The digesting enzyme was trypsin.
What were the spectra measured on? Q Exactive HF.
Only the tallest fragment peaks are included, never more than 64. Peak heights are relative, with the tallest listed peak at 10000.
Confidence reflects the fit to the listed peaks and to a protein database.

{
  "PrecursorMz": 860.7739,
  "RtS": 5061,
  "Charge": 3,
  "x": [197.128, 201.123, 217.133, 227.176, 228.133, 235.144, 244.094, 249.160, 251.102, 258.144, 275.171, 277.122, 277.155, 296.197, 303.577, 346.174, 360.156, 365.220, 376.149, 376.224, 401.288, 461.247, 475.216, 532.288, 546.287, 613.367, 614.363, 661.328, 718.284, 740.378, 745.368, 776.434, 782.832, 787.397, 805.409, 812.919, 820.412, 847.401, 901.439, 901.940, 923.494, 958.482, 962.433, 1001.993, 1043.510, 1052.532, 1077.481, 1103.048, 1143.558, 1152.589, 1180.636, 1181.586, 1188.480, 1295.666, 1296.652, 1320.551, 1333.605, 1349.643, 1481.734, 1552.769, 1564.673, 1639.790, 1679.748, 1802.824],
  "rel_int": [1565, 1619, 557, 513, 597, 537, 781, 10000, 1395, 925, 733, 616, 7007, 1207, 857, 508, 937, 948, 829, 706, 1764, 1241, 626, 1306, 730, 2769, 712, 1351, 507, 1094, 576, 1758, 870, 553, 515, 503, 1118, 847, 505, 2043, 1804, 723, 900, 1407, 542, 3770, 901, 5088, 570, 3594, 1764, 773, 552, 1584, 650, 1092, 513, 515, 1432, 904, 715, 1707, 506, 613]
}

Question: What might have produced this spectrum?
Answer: LYVTTSLYSAWDKQ(+0.98)FYPDLIR
Posterior probability: 99%

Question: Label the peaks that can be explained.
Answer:
201.123	internal-VT
227.176	internal-LI
249.160	a2
251.102	internal-YS
258.144	internal-KQ(+0.98)
277.155	b2
376.149	internal-YPD
376.224	b3
401.288	y3
613.367	y5
776.434	y6
820.412	y13^2
901.940	y14^2
923.494	y7
958.482	y15^2
1001.993	y16^2
1043.510	y17-H2O^2
1052.532	y8
1103.048	y18^2
1143.558	y19-H2O^2
1152.589	y19^2
1180.636	y9
1295.666	y10
1481.734	y11
1552.769	y12
1639.790	y13

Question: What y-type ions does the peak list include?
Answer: y3, y5, y6, y7, y8, y9, y10, y11, y12, y13, y14, y15, y16, y18 and y19.